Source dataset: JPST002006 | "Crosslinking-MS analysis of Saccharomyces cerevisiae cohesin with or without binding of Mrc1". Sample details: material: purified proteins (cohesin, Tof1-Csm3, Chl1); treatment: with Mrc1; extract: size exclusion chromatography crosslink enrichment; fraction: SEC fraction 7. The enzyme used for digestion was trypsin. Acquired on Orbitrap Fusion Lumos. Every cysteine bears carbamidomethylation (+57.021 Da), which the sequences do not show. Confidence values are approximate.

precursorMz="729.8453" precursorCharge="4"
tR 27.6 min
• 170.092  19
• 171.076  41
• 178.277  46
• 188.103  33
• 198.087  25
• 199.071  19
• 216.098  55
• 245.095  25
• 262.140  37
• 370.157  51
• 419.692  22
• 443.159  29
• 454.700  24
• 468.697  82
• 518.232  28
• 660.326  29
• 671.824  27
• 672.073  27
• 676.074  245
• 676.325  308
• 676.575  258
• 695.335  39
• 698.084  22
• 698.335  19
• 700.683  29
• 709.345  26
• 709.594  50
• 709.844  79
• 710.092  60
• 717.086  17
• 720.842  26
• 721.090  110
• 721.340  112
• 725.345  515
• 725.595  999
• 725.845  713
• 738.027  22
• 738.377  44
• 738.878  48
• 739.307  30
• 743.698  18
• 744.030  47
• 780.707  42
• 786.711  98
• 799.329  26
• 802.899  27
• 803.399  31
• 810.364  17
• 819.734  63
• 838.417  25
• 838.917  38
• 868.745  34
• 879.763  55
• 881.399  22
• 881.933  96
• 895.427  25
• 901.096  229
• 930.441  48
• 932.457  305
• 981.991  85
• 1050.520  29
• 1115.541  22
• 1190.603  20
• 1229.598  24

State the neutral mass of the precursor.
The m/z less the proton mass (1.00728), all multiplied by 4, is 2915.352 Da.

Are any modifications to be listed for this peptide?
Yes, the peptide carries oxidation on M4.

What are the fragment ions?
262.14 y2 +DK | 695.34 y6 | 810.36 y7 +D | 881.40 y8 +A | 1190.60 y11 +PIV | 738.38 y13^2 +ER | 802.90 y14^2 +E | 838.42 y15^2 +A | 881.93 y16^2 +S | 932.46 y17^2 +T | 981.99 y18^2 +V | 1050.52 y19^2 +H | 700.68 y19^3 | 743.70 y20^3 +E | 786.71 y21^3 +E | 819.73 y22^3 +V | 868.75 y23^3 +M[Oxidation] | 901.10 y24^3 +P | 676.07 y24^4 | 216.10 b2 +QS | 198.09 b2-H2O | 199.07 b2-NH3 | 443.16 b4-NH3 | 799.33 b7-H2O | 468.70 b8-H2O^2 | 518.23 b9-H2O^2 | 188.10 a2 | 725.35 parent-H2O^4 | 725.60 parent-NH3^4 | 245.10 int PM[Oxidation] | 739.31 int PM[Oxidation]VEEH | 676.33 y24^4 isotope | 676.58 y24^4 2nd isotope | 725.85 parent-NH3^4 isotope | 738.88 y13^2 isotope | 744.03 y20^3 isotope | 803.40 y14^2 isotope | 838.92 y15^2 isotope

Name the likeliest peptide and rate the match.
QSPM[Oxidation]VEEHVTSAEERPIVADSFAQDK - almost certain